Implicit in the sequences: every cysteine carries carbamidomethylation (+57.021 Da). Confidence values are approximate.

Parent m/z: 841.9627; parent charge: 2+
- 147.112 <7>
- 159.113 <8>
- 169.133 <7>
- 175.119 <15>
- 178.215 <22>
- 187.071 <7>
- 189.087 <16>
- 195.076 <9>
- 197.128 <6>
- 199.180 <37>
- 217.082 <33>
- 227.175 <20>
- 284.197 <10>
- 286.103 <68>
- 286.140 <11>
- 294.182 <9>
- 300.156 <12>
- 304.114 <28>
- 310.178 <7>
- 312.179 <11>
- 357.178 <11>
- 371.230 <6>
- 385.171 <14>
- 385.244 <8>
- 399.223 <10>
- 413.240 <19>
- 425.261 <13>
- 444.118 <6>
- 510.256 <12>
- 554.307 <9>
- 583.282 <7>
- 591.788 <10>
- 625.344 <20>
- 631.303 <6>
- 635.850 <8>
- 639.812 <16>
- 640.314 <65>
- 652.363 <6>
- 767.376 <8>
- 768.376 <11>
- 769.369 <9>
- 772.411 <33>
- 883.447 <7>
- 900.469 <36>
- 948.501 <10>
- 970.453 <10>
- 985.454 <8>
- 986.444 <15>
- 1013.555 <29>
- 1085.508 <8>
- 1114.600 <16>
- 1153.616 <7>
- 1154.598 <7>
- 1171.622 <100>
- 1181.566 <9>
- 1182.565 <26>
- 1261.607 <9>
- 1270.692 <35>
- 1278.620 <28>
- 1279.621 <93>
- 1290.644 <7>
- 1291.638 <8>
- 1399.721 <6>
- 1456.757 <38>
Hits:
- LLGEVGTLQFAELHR, 0.99
Monoisotopic mass: 1681.9152 Da | Precursor error: -2.6 ppm | Explained intensity: 46% | Bond coverage: 13 of 14 | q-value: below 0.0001 | Protein match: Platelet-derived growth factor receptor beta (PDGFRB, P09619) | Position in protein: 318-332 | Species: Homo sapiens | Order not fixed by the main ion series: none
Peak identities: {"y1": 175.119, "internal GE": 187.071, "a2": 199.180, "b2": 227.175, "b3": 284.197, "internal GEV": 286.140, "internal LGE": 300.156, "y2": 312.179, "internal VGTL": 371.230, "a4": 385.244, "internal LGEV": 399.223, "b4": 413.240, "y3": 425.261, "y4": 554.307, "y5": 625.344, "y11^2": 635.850, "b7-H2O": 652.363, "y6": 772.411, "y7-NH3": 883.447, "y7": 900.469, "y8": 1013.555, "y9": 1114.600, "y10-H2O": 1153.616, "y10-NH3": 1154.598, "y10": 1171.622, "y11": 1270.692, "y13": 1456.757}

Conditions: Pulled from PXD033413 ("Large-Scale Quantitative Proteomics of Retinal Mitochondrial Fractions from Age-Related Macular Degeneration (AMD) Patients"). The sample analysed here came from Homo sapiens. Conditions of this sample: material: retinal pigment epithelium, organelle-enriched fraction; clinical group: early AMD (Minnesota Grading System stage 2). Proteins were digested with trypsin. Note that the instrument was Orbitrap Fusion Lumos.